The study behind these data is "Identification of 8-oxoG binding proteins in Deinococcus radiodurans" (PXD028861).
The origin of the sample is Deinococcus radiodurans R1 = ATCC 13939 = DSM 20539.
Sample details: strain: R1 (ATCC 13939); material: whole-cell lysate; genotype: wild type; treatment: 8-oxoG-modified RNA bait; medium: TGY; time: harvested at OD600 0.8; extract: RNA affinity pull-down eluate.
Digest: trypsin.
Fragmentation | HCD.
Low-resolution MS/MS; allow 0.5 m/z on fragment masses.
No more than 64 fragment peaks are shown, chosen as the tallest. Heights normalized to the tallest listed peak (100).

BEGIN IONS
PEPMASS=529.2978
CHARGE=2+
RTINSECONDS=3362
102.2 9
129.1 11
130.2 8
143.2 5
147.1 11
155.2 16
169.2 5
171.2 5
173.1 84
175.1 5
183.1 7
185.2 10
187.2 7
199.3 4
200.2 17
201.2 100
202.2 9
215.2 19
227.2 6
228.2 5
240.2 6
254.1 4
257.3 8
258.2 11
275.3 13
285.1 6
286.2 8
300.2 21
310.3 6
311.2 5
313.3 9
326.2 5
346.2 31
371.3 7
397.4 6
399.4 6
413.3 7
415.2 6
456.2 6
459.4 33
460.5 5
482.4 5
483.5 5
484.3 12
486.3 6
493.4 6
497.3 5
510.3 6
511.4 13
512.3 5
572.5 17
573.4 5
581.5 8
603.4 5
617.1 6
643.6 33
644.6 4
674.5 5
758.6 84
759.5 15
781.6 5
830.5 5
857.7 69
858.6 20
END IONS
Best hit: AEVDALLAQK
Conf.: secure, 99%
Modified residues: none
Calculated mass: 1056.5815 Da
Error: -0.5 ppm
Bond coverage: 8 of 9
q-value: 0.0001
Protein: Ferredoxin/ferredoxin--NADP reductase, putative (DR_0496, Q9RX19)
Order not shown by the fragments: A1-E2
Assigned peaks:
147.1  y1
275.3  y2
346.2  y3
459.4  y4
572.5  y5
643.6  y6
758.6  y7
857.7  y8
201.2  b2
300.2  b3
415.2  b4
486.3  b5
129.1  y1-H2O
257.3  y2-H2O
258.2  y2-NH3
183.1  b2-H2O
397.4  b4-H2O
581.5  b6-H2O
173.1  a2
460.5  y4 13C
573.4  y5 13C
644.6  y6 13C
759.5  y7 13C
858.6  y8 13C